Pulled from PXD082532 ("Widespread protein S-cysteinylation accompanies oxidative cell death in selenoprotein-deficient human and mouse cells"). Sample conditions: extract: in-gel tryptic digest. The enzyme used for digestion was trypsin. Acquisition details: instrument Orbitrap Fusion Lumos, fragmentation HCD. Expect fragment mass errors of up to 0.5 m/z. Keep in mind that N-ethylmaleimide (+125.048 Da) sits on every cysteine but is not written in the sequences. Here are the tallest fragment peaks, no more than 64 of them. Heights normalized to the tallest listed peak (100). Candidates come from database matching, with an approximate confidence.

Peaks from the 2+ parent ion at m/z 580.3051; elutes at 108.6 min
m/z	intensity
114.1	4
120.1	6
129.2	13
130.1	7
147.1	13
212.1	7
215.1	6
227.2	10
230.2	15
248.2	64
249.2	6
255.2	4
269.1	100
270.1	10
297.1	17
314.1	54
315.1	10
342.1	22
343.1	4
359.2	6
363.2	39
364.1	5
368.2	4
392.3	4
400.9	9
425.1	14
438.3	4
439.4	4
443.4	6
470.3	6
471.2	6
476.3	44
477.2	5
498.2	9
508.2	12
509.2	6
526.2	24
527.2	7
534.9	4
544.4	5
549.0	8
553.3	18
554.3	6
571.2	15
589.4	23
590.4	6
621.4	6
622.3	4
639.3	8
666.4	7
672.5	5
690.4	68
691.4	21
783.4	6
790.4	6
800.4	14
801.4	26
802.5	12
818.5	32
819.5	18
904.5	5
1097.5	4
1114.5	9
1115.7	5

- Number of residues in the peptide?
  9 amino acid residues.

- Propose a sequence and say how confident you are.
  CLQTLLDTK [firm, 99%]

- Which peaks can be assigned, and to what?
  y1-H2O	129.2
y1	147.1
y2-H2O	230.2
y2	248.2
a2	314.1
b2	342.1
y3	363.2
y3 isotope	364.1
y7-H2O^2+	400.9
b3	470.3
y4	476.3
y4 isotope	477.2
b4-H2O	553.3
b4	571.2
y5	589.4
y5 isotope	590.4
b5-H2O	666.4
y6-H2O	672.5
y6	690.4
y6 isotope	691.4
y7-H2O	800.4
y7-NH3	801.4
y7-NH3 isotope	802.5
y7	818.5
y7 isotope	819.5

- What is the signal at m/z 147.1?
  The peak at m/z 147.1 comes from y1, that is, the last residue (K), charge 1+.

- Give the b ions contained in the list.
  b2, b3 and b4.

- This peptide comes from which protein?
  Stalled ribosome sensor GCN1 (GCN1, Q92616, Homo sapiens), residues 1595 to 1603 (shared; other genes: 1).

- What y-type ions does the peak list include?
  y1, y2, y3, y4, y5, y6 and y7.